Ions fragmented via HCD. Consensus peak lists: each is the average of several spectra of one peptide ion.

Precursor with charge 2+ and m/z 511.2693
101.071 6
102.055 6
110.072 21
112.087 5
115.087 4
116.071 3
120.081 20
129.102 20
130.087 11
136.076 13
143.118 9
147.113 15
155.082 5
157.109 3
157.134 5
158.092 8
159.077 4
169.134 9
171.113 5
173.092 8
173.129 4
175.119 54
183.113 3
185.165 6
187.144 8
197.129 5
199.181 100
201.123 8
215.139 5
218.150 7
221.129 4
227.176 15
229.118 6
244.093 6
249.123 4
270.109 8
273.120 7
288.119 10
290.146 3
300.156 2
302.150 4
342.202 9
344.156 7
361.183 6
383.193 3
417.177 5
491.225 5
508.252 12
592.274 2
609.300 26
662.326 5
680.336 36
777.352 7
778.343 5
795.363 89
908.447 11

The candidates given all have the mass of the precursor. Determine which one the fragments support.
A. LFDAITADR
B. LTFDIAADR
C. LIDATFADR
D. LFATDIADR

LIDATFADR, listed as C. How many b and y ions match? 4 for A, 5 for B, 10 for C and 4 for D.

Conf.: almost certain, 99%
Annotation:
* 199.181 = a2
* 795.363 = y7
* 175.119 = y1
* 680.336 = y6
* 609.300 = y5
* 120.081 = immonium F
* 227.176 = b2
* 508.252 = y4
* 908.447 = y8
* 288.119 = int. DAT
* 342.202 = b3
* 270.109 = int. DAT-H2O
* 173.092 = int. AT
* 201.123 = int. ID-CO
* 158.092 = y1-NH3
* 344.156 = y3-NH3
* 273.120 = y2-NH3
* 777.352 = y7-H2O
* 229.118 = int. ID
* 361.183 = y3
* 155.082 = int. AT-H2O
* 491.225 = y4-NH3
* 112.087 = immonium R-NH3
* 662.326 = y6-H2O
* 778.343 = y7-NH3
* 249.123 = int. TF
* 221.129 = int. TF-CO
* 290.146 = y2
* 157.109 = y1-H2O
* 592.274 = y5-NH3
* 300.156 = int. IDA